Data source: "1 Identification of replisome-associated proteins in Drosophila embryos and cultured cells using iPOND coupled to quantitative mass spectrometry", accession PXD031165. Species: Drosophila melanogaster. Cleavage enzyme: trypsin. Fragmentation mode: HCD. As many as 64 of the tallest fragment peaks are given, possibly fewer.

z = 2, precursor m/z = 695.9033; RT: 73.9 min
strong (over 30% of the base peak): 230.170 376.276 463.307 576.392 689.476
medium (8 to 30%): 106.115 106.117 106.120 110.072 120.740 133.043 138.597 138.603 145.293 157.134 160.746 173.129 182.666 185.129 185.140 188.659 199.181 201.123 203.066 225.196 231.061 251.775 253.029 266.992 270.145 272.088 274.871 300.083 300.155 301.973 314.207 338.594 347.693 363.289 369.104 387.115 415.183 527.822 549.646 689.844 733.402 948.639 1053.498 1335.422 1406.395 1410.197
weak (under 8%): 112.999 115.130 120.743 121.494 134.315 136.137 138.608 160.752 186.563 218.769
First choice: LADDSSLLLSK(tmt)
Estimated confidence: near certain, 99%
Also possible: none found
Modifications: a TMT 6/10/11-plex tag on K11; Molecular formula: C58[13C]4H108N13[15N]O21; Precursor mass error: +0.2 ppm; Share of listed intensity explained: 41%; Bond coverage: 7 of 10; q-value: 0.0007; Protein: Dolichyl-diphosphooligosaccharide--protein glycosyltransferase 48 kDa subunit (Ost48, Q24319); Position in protein: 57-67; Species: Drosophila melanogaster; Precursor neutral mass: 1389.792 Da; Residues whose order the peaks leave open: L1-A2, S5-L7
Peak assignments:
157.134,a2
185.129,b2
230.170,cleaved tag
300.155,b3
314.207,int(SLL)
376.276,y1
415.183,b4
463.307,y2
576.392,y3
689.476,y4